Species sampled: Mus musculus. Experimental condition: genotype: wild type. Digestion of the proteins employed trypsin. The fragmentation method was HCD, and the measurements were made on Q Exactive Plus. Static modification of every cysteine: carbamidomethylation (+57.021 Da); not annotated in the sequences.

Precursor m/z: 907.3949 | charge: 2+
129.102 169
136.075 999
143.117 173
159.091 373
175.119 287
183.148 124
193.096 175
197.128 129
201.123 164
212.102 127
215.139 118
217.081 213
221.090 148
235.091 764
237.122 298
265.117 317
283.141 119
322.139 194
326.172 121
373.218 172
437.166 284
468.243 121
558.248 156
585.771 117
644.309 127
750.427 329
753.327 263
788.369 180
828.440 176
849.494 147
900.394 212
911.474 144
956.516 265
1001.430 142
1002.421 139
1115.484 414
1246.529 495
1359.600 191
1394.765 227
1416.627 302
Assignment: LDWSHNFTNMLGYTD (0.99)
Modifications: none; Precursor mass error: -1.4 ppm; Intensity explained: 62%; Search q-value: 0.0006; Neutral mass: 1812.775 Da
Peaks accounted for: 136.08 is immonium Y | 235.09 is y2 | 1246.53 is b10 | 1115.48 is b9 | 159.09 is immonium W | 265.12 is int(YT) | 1416.63 is b12 | 237.12 is int(YT-28) | 437.17 is y4-18 | 753.33 is b6 | 217.08 is y2-18 | 900.39 is b7 | 322.14 is int(GYT) | 1359.60 is b11 | 193.10 is int(GY-28) | 201.12 is a2 | 558.25 is b9(2+) | 221.09 is int(GY)